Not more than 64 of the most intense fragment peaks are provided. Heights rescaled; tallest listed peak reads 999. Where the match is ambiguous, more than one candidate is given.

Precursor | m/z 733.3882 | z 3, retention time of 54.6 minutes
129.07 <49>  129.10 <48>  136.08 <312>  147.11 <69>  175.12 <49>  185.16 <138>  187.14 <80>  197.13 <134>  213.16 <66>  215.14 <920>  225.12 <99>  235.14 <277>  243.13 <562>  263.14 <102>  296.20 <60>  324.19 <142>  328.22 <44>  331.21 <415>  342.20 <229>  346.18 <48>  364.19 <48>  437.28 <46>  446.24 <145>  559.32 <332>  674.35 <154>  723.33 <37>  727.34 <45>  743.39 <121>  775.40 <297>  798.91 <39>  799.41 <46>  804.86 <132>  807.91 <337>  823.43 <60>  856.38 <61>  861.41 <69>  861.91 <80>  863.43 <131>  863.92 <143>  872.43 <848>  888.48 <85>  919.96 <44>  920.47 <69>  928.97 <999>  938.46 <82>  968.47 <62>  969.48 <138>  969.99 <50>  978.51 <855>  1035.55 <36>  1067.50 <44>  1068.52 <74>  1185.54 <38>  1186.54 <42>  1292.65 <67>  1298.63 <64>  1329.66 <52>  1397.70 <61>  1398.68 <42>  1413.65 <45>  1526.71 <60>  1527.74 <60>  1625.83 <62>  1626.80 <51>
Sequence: EIVIEERPSQELTDLN[+0.9840]GVR (very likely)
PTMs: deamidation on N16
Calculated monoisotopic mass: 2197.1226 Da
Error: +9.1 ppm
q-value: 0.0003
Protein match: Methylthioribose-1-phosphate isomerase (Mri1, Q9CQT1)
Location: 294-312
Protein's organism: Mus musculus
Precursor neutral mass: 2197.143 Da
Residues whose order the peaks leave open: E1-I2, P8-E11, G17-V18
Peak assignments: 175.12 (y1), 185.16 (internal-IV-CO), 213.16 (internal-IV), 215.14 (a2), 225.12 (b2-H2O), 243.13 (b2), 324.19 (b3-H2O), 331.21 (y3), 342.20 (b3), 437.28 (b4-H2O), 446.24 (y4), 559.32 (y5), 674.35 (y6), 743.39 (y13(2+)), 775.40 (y7), 798.91 (y14-H2O(2+)), 799.41 (y14-H2O(2+) M+1), 807.91 (y14(2+)), 863.43 (y15-H2O(2+)), 863.92 (y15-NH3(2+)), 872.43 (y15(2+)), 888.48 (y8), 919.96 (y16-H2O(2+)), 920.47 (y16-NH3(2+)), 928.97 (y16(2+)), 969.99 (y17-NH3(2+)), 978.51 (y17(2+)), 1035.55 (b9-H2O), 1292.65 (b11-H2O), 1329.66 (y12)

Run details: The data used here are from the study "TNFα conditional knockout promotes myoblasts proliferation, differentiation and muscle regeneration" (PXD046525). Origin (species): Mus musculus. Experimental condition: material: primary myoblasts; genotype: floxed control (Tnf flox); time: 2 days differentiation; extract: cytoplasmic protein fraction. Enzyme used for proteolysis: trypsin. Precursors were fragmented using HCD; instrument: Orbitrap Exploris 480.